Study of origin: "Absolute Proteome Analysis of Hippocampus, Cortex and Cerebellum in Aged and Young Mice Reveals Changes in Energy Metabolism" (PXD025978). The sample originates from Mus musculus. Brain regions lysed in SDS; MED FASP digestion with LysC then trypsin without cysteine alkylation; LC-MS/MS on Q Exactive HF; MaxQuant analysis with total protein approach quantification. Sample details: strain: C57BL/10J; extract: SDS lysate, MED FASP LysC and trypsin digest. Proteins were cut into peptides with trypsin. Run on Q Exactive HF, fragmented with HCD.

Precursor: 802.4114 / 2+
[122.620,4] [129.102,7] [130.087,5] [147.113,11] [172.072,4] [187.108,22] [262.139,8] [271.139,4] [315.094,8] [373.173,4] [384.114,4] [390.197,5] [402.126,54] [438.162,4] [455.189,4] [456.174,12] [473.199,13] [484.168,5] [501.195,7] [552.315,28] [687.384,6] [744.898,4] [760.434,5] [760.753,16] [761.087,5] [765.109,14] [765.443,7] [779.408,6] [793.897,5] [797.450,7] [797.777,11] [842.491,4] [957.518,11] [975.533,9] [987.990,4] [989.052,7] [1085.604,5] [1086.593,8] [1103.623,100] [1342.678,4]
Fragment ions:
y1	147.113
y2	262.139
y3	390.197
y6	760.434
y9	1103.623
y9++	552.315
y12++	687.384
y13++	744.898
b4	402.126
b5	501.195
b12	1342.678
y1-H2O	129.102
y1-NH3	130.087
y3-NH3	373.173
y9-H2O	1085.604
y9-NH3	1086.593
b4-H2O	384.114
b5-NH3	484.168
a5	473.199
precursor-NH3++	793.897
internal NG	172.072
internal NGV	271.139
Shortlist:
#1 DDNGVPFVRTIQDK, 99%
Mods: none
Molecular formula: C69H110N20O24
Theoretical neutral mass: 1602.8002 Da
Explained intensity: 65%
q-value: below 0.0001
Protein match: Fructose-bisphosphate aldolase C (Aldoc, P05063)
Position in protein: 88-101
Taxon: Mus musculus
Precursor neutral mass: 1602.808 Da
Order not shown by the fragments: N3-G4, P6-V8, R9-I11